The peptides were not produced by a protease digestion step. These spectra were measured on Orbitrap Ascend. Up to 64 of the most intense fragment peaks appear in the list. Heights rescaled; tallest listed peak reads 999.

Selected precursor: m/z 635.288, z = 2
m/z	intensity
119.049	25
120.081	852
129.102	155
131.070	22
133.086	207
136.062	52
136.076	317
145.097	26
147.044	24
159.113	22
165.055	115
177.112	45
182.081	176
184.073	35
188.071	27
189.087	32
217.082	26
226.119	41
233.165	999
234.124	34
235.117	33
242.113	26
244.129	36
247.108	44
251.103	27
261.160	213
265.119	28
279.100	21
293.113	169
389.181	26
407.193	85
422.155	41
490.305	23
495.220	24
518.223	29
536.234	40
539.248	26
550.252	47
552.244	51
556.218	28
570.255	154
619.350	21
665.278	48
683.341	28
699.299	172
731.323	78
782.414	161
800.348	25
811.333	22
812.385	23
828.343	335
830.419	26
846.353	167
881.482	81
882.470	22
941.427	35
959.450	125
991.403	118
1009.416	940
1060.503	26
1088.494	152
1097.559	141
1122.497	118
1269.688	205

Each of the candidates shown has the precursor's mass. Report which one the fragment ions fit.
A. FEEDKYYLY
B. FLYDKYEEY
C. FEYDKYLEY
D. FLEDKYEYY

The answer is B.

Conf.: 0.99
Matched peaks: 233.165 is a2; 1009.416 is y7; 120.081 is imm F; 828.343 is y6-H2O; 136.076 is imm Y; 261.160 is b2; 182.081 is y1; 293.113 is y2-H2O; 846.353 is y6; 570.255 is YDKY internal; 1088.494 is b8; 959.450 is b7; 991.403 is y7-H2O; 1122.497 is y8; 407.193 is b6-NH3++; 731.323 is y5; 550.252 is KYEE internal; 422.155 is y3-H2O; 536.234 is b8-NH3++; 244.129 is DK internal; 251.103 is YD-CO internal; 1060.503 is a8; 539.248 is b4; 279.100 is YD internal